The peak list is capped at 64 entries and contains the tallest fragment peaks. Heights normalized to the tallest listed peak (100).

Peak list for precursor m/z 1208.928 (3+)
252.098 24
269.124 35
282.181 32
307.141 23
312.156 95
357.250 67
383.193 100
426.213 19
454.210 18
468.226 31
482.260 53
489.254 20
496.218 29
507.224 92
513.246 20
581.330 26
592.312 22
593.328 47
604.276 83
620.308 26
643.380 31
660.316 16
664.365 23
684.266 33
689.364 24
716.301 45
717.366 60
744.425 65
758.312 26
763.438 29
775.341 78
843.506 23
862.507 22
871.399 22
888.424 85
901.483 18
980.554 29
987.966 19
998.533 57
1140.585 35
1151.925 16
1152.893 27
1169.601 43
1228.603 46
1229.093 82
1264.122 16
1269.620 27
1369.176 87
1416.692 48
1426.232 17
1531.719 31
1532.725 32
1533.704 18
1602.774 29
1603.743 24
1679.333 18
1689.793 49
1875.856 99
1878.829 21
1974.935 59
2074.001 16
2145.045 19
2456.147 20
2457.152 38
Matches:
- [+57.0215]-NPPFFDIPLAPVDAVVGESADFEC[+57.0215]HVTGTQPIK, outside chance
Observed mass: 3623.762 Da
Ions assigned:
- int APVD, 383.193
- y17+, 1875.856
- int PVD, 312.156
- int PFFD, 507.224
- y26++, 1369.176
- b7+, 888.424
- int PPFFD, 604.276
- b6+, 775.341
- y3+, 357.250
- y7+, 744.425
- int PPFFDI, 717.366
- y18+, 1974.935
- y9-NH3++, 482.260
- y15+, 1689.793
- y12+, 1416.692
- int PLAPVD, 593.328
- y23++, 1228.603
- b10+, 1169.601
- y23+ iso1, 2457.152
- b2+, 269.124
- y10+, 1140.585
- y13+ iso1, 1532.725
- int PLA, 282.181
- y13+, 1531.719
- y6+, 643.380
- y14+, 1602.774
- y9+, 980.554
- b4-NH3+, 496.218
- y11+, 1269.620
- int PVDAVV, 581.330
- b6-NH3+, 758.312
- int PFFDI, 620.308
- b2-NH3+, 252.098
- y8+, 843.506
- b7-NH3+, 871.399
- y23+, 2456.147
- b4+, 513.246
- y18++, 987.966
- y20+, 2145.045
- y24++, 1264.122
- y19+, 2074.001
- b5+, 660.316

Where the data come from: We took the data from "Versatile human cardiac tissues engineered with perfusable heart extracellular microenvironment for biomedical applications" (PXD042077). The sample derives from Sus scrofa domesticus. The protease used was trypsin. Instrument and fragmentation method: Q Exactive HF, HCD.